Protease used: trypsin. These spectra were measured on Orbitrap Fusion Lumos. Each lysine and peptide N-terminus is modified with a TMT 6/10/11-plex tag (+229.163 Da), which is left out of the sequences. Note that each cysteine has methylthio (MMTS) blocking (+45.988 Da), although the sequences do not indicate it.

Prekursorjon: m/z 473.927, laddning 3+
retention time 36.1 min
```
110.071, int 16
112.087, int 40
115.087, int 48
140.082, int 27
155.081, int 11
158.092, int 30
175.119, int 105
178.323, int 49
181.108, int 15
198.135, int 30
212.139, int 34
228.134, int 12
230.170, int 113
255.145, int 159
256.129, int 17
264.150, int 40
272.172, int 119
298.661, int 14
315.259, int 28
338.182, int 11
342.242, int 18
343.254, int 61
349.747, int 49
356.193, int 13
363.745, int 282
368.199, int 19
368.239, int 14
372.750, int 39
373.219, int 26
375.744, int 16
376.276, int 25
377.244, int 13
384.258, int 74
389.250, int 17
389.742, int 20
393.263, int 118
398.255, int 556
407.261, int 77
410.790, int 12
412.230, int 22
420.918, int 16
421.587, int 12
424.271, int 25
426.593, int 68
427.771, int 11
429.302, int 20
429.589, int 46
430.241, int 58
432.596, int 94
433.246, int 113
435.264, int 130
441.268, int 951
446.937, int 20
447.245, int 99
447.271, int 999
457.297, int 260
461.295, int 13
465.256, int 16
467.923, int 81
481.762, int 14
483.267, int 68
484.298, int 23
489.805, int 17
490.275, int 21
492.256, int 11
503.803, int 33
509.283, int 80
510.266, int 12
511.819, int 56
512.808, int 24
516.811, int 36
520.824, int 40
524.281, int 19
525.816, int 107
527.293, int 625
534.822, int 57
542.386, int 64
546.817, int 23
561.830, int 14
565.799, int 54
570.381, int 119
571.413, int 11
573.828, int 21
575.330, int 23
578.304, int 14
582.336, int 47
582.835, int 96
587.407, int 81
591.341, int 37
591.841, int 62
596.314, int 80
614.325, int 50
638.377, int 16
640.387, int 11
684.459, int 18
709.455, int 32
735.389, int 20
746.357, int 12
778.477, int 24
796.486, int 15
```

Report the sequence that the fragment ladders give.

Precursor record: m/z 473.927 | charge 3+ | neutral mass 1418.759 Da.

y ions read from the C-terminal end; the starting point is water plus a proton (19.018):
y1 175.119: +156.101 = R
y2 272.172: +97.053 = P
y3 373.219: +101.047 = T
y4 430.241: +57.022 = G
y5 527.293: +97.052 = P
The whole peptide (MH+) lies 892.47 above the last y ion, matching an open gap

The b ladder begins at 1.007 (a proton) and is read from the N-terminus:
b1 343.254: +342.247 = L/I with the terminal +229.16
b2 457.297: +114.043 = N
b3 570.381: +113.084 = L/I

Across the two ladders, b 570.381 to the complement of y 527.293: 323.10 = an open gap

Combined: LNL{323.10}PGTPR. These steps give only the mass of each gap. Each L may be isoleucine.

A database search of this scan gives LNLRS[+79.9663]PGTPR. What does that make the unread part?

- RS[+79.9663]: calculated 323.099, observed 323.10
The whole peptide comes to 1418.760 Da, against 1418.759 measured.

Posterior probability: 0.99
Fragment ions: R-NH3 immonium = 112.09, int PG = 155.08, y1-NH3 = 158.09, y1 = 175.12, int NL = 228.13, whole tag = 230.17, y2-NH3 = 255.15, int PGT = 256.13, y5^2 = 264.15, y2 = 272.17, y6-H3PO4^2 = 298.66, a1 = 315.26, b1 = 343.25, y3-NH3 = 356.19, b4^2 = 363.75, y3 = 373.22, b5-H3PO4^2 = 398.26, y4-H2O = 412.23, a2 = 429.30, y4 = 430.24, prec-H3PO4^3 = 441.27, b5^2 = 447.25, b2 = 457.30, prec-H2O^3 = 467.92, y9-H3PO4^2 = 490.28, y5-H2O = 509.28, y5-NH3 = 510.27, b7^2 = 524.28, b8-H3PO4^2 = 525.82, y5 = 527.29, a3 = 542.39, b8-H2O^2 = 565.80, b3 = 570.38, y6-H3PO4 = 596.31, b9-H2O^2 = 614.33, b4-NH3 = 709.46